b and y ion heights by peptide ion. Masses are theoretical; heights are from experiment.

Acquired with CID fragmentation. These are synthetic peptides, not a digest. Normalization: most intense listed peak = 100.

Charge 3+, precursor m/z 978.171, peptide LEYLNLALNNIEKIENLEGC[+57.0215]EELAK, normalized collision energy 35
331.234 3 y3
406.197 6 b3
460.277 5 y4
519.281 4 b4
581.774 4 y10++
589.319 9 y5
633.324 8 b5
646.295 2 y11++
702.837 3 y12++
746.408 14 b6
749.350 15 y6
764.922 14 b13++
766.885 10 y13++
806.371 93 y7
817.445 13 b7
821.464 9 b14++
831.406 6 y14++
885.985 34 b15++
887.948 7 y15++
930.529 12 b8
935.414 100 y8
943.007 29 b16++
944.970 13 y16++
999.549 45 b17++
1001.991 20 y17++
1044.572 5 b9
1048.498 21 y9
1058.533 32 y18++
1064.070 46 b18++
1092.581 10 b19++
1094.052 52 y19++
1150.594 14 y20++
1158.615 5 b10
1162.541 43 y10
1172.596 8 b20++
1207.615 31 y21++
1237.118 7 b21++
1264.157 11 y22++
1271.699 8 b11
1291.583 35 y11
1301.639 19 b22++
1345.689 23 y23++
1358.181 21 b23++
1393.699 26 b24++
1400.742 15 b12
1404.667 4 y12
1528.837 6 b13
1641.921 3 b14
1770.964 2 b15
1885.007 1 b16

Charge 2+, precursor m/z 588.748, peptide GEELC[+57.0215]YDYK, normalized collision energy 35
187.071 21 b2
310.176 46 y2
316.114 27 b3
374.652 4 y5++
425.203 25 y3
429.198 26 b4
431.194 1 y6++
495.715 30 y7++
560.237 2 y8++
748.297 100 y5
752.292 14 b6
861.381 69 y6
867.319 28 b7
990.424 56 y7
1030.382 15 b8

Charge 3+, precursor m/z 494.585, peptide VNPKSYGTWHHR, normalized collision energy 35
175.119 22 y1
225.122 11 y3++
312.178 39 y2
318.162 17 y4++
397.196 6 y6++
439.266 17 b4
449.237 50 y3
478.728 11 y7++
522.244 28 y8++
585.788 17 b10++
586.291 17 y9++
634.818 17 y10++
635.316 17 y4
654.318 33 b11++
691.839 100 y11++
847.431 11 b8

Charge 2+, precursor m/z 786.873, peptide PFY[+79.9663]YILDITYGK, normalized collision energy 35
245.128 5 b2
348.682 1 y6++
367.198 15 y3
468.245 35 y4
488.158 32 b3
543.297 3 y9++
581.329 35 y5
651.221 71 b4
664.812 4 y10++
696.356 55 y6
738.347 19 y11++
764.305 100 b5
809.440 36 y7
877.390 34 b6
922.524 30 y8
992.417 48 b7
1085.588 32 y9
1105.501 14 b8
1206.548 7 b9
1328.617 38 y10
1369.612 2 b10
1426.633 4 b11
1475.686 11 y11

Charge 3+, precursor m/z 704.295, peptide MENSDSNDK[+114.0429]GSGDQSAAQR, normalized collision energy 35
261.090 8 b2
303.178 3 y2
374.215 8 y3
375.133 5 b3
416.699 1 y8++
445.252 10 y4
460.215 2 y9++
462.165 3 b4
488.726 4 y10++
532.284 18 y5
568.220 2 b9++
577.192 6 b5
609.795 15 y11++
640.246 2 b11++
660.342 15 y6
664.224 2 b6
667.308 7 y12++
668.757 1 b12++
724.330 3 y13++
726.271 8 b13++
767.846 13 y14++
775.369 5 y7
778.267 1 b7
790.300 3 b14++
825.359 22 y15++
832.391 12 y8
833.816 5 b15++
868.875 12 y16++
869.334 15 b16++
893.294 4 b8
919.423 5 y9
925.897 100 y17++
976.444 10 y10
990.418 8 y18++
1135.432 3 b9
1192.453 2 b10

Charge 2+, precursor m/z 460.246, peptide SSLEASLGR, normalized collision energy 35
175.119 13 y1
216.632 2 y4++
232.140 26 y2
288.155 10 b3
345.224 23 y3
373.214 90 y7++
416.730 3 y8++
417.198 47 b4
432.257 76 y4
488.235 27 b5
503.294 100 y5
575.267 10 b6
632.336 90 y6
688.351 9 b7
745.420 44 y7

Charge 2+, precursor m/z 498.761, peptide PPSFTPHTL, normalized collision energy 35
195.113 2 b2
233.150 11 y2
370.208 3 y3
382.690 32 b7++
401.708 2 y7++
429.213 2 b4
433.214 100 b8++
450.235 25 y8++
467.261 12 y4
530.261 9 b5
568.309 2 y5
627.314 3 b6
715.377 1 y6
764.373 21 b7
802.409 4 y7
865.420 5 b8
899.462 5 y8

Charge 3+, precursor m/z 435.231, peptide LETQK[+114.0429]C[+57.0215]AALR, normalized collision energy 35
175.119 5 y1
215.642 19 y4++
243.134 23 b2
288.203 9 y2
295.658 6 y5++
344.182 6 b3
357.693 8 b5++
359.240 32 y3
416.727 33 y6++
430.277 21 y4
472.240 11 b4
473.227 8 b7++
480.756 4 y7++
508.745 3 b8++
531.280 100 y8++
565.287 2 b9++
590.308 15 y5
595.801 15 y9++
714.378 2 b5
832.446 2 y6

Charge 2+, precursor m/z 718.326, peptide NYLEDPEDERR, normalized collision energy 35
278.114 11 b2
331.220 10 y2
391.198 29 b3
401.196 100 y6++
458.710 8 y7++
460.263 19 y3
520.240 6 b4
523.231 2 y8++
575.290 7 y4
579.773 5 y9++
635.267 39 b5
661.305 3 y10++
801.385 100 y6
861.362 2 b7
916.412 3 y7
976.389 9 b8
1105.432 6 b9
1261.533 3 b10

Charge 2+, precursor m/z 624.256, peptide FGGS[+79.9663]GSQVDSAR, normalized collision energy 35
175.119 2 y1
205.097 12 b2
246.156 16 y2
262.119 10 b3
333.188 57 y3
338.175 4 y6++
381.691 2 y7++
410.201 5 y8++
429.117 5 b4
448.215 100 y4
486.138 13 b5
493.701 4 y9++
522.211 8 y10++
547.283 53 y5
550.722 22 y11++
573.170 9 b6
675.342 48 y6
701.229 6 b7
762.374 26 y7
800.297 7 b8
819.396 41 y8
915.324 23 b9
986.394 8 y9
1002.356 13 b10
1043.415 4 y10
1073.394 6 b11
1100.437 12 y11